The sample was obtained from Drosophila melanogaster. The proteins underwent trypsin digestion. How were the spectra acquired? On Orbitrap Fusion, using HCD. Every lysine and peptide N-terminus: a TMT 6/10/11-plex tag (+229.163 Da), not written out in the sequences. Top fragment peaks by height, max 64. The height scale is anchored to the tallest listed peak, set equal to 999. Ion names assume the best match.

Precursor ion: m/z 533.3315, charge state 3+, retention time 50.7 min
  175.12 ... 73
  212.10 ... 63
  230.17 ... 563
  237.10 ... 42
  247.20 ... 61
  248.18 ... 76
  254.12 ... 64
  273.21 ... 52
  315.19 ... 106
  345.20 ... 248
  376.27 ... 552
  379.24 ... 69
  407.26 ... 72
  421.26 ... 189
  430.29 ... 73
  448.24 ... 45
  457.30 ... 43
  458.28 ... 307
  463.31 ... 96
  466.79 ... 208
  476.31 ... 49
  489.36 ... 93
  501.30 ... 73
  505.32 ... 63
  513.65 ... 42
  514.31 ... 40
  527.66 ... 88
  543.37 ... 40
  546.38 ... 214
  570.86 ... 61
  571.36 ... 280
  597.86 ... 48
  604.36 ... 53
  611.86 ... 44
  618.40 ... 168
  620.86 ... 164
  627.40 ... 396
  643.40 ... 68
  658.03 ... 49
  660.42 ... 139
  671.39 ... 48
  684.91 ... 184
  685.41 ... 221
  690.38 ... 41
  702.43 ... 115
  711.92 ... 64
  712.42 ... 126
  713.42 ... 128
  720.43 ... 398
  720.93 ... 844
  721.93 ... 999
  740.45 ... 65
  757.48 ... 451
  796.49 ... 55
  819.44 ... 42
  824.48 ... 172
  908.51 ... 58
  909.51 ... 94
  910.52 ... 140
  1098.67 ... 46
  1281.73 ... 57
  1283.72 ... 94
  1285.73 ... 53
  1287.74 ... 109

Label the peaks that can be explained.
230.17: whole tag, 345.20: b1, 376.27: y1, 379.24: y5++, 421.26: b5++, 430.29: a2, 457.30: y6++, 458.28: b2, 489.36: y2, 514.31: y7++, 527.66: p-NH3+++, 543.37: a3, 546.38: y3, 570.86: y8++, 571.36: b3, 611.86: b9++, 627.40: y9++, 643.40: y4-NH3, 660.42: y4, 685.41: b4, 740.45: y5-NH3, 757.48: y5, 824.48: b5-NH3

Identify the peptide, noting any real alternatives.
DLLNRPNGLK
Match confidence: 0.99
Not ruled out: nothing close